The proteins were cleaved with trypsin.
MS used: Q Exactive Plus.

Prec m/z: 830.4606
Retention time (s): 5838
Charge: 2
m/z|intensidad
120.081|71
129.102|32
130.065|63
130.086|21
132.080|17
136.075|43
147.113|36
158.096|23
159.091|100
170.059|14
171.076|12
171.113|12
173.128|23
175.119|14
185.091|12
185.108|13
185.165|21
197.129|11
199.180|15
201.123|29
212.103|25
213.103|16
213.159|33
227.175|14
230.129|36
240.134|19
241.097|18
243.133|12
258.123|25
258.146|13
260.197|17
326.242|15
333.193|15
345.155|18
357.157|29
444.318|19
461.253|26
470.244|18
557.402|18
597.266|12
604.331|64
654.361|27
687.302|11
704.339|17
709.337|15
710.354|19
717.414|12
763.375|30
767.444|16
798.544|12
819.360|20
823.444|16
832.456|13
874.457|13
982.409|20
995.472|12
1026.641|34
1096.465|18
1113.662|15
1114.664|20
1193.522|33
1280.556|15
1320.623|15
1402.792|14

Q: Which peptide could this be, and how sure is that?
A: WASTTSPMQILAIIK 99%

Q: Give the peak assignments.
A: [(129.102, "y(1)-H2O"), (130.086, "y(1)-NH3"), (147.113, "y(1)"), (159.091, "W immonium"), (230.129, "a(2)"), (258.123, "b(2)"), (260.197, "y(2)"), (345.155, "b(3)"), (357.157, "internal-PMQ"), (444.318, "y(4)"), (470.244, "internal-PMQI"), (557.402, "y(5)"), (654.361, "internal-PMQILA"), (798.544, "y(7)"), (1026.641, "y(9)"), (1113.662, "y(10)"), (1114.664, "y(10) isotope"), (1402.792, "y(13)")]

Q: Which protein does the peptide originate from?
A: Maestro heat like repeat family member 2B (MROH2B, A0AC11B5U8), residues 197 to 211 (shared; other genes: 1).